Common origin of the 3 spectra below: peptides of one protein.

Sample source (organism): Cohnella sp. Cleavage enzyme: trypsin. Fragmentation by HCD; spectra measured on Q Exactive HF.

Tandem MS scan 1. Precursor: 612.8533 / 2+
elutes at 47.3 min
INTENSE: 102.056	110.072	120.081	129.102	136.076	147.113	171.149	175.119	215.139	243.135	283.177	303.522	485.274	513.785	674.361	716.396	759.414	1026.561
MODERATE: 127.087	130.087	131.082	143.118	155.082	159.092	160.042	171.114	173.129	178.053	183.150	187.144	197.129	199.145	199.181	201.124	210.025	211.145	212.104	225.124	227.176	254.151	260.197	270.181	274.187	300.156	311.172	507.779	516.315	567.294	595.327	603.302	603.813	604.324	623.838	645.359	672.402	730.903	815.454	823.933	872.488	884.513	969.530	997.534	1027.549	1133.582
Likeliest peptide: VVGPGVAEEIVR [0.99]
Identified fragments:
102.056,E immonium
171.149,a2
175.119,y1
199.145,b2
212.104,internal-GPG
254.151,internal-VGP
274.187,y2
300.156,internal-VAE
311.172,internal-VGPG
485.274,y9++
513.785,y10++
516.315,y4
645.359,y5
716.396,y6
872.488,y8
969.530,y9
1026.561,y10

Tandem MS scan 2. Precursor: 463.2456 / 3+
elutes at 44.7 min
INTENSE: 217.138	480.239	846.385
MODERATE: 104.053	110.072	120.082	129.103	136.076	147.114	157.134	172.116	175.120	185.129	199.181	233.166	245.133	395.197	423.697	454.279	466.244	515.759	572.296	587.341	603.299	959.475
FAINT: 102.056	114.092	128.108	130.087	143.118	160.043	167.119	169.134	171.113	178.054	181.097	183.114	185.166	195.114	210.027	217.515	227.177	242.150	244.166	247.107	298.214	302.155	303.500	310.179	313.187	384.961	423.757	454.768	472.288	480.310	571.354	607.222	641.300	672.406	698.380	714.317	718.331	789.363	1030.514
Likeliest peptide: MIIAIGADHAGYR [0.99]
Identified fragments:
104.053,M immonium
110.072,H immonium
136.076,Y immonium
143.118,internal-IG-CO
157.134,internal-IA-CO
171.113,internal-IG
175.120,y1
185.129,internal-IA
199.181,internal-II-CO
217.138,a2
227.177,internal-II
242.150,internal-AIG
245.133,b2
298.214,internal-IIA
302.155,y5++
313.187,internal-AIGA
423.697,y8++
466.244,y4
480.239,y9++
515.759,y10++
572.296,y11++
603.299,y5
718.331,y6
789.363,y7
846.385,y8
959.475,y9
1030.514,y10

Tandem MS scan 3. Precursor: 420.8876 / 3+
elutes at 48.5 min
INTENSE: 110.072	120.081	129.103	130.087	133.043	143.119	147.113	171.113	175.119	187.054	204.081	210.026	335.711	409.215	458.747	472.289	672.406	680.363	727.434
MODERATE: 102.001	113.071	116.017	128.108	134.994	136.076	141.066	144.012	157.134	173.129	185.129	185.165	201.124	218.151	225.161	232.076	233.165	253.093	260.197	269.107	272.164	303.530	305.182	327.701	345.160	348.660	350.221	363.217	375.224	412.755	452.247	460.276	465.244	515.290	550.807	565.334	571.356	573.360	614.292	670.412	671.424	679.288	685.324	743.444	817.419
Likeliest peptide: C[+57.0215]ALVHDLFSAK [0.99]
Identified fragments:
110.072,H immonium
120.081,F immonium
129.103,y1-H2O
130.087,y1-NH3
133.043,a1
147.113,y1
157.134,internal-AL-CO
185.129,internal-AL
201.124,y2-NH3
204.081,a2
218.151,y2
232.076,b2
253.093,internal-HD
305.182,y3
345.160,b3
348.660,b6++
350.221,internal-LVH
409.215,y7++
452.247,y4
458.747,y8++
465.244,internal-LVHD
515.290,y9++
550.807,y10++
565.334,y5
680.363,y6
817.419,y7
Further peaks fit a co-eluting peptide: VATVSLPR/2 at m/z 421.76, with b2 171.113, y1 175.119, y4 472.289, y5 571.356, y6 672.406, y7 743.444

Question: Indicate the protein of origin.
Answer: Ribose 5-phosphate isomerase B (rpiB, A0ABT6TTQ2, Cohnella hashimotonis).

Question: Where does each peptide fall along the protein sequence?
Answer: MIIAIGADHAGYR (1-13), CALVHDLFSAK (83-93), VVGPGVAEEIVR (110-121).

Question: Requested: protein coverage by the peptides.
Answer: covered=36; length=152 residues; coverage=24%